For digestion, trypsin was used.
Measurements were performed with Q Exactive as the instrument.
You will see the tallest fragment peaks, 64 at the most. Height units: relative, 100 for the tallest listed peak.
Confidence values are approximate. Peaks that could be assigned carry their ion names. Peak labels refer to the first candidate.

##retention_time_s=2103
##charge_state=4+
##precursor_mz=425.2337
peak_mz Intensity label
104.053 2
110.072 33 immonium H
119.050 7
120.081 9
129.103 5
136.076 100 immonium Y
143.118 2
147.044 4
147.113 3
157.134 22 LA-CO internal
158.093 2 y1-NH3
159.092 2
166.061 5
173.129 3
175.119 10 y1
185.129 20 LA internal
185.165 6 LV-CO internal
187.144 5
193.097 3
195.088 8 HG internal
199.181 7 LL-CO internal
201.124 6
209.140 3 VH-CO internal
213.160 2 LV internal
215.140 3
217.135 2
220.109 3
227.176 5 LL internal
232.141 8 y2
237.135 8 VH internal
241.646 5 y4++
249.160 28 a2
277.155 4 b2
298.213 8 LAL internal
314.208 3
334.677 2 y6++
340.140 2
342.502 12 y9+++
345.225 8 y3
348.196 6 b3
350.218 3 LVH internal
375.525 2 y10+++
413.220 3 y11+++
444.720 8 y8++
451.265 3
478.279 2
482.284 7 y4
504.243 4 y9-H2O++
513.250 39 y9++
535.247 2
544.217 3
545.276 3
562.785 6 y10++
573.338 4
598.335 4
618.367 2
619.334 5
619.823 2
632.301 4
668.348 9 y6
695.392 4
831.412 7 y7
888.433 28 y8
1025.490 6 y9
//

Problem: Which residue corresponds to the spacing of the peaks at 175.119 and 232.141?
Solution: The residue mass of glycine (G) is 57.021, which matches the gap of 57.022.

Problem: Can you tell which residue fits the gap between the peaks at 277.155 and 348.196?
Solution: A difference of 71.041 is observed; it matches alanine (A), residue mass 71.037.

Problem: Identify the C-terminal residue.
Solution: Arginine (R).

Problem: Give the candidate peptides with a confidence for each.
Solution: YLALLVHGYGEHLGR
Estimated confidence: 99%

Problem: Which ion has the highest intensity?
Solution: m/z: 136.076 | Ion: immonium Y | Description: the immonium ion of tyrosine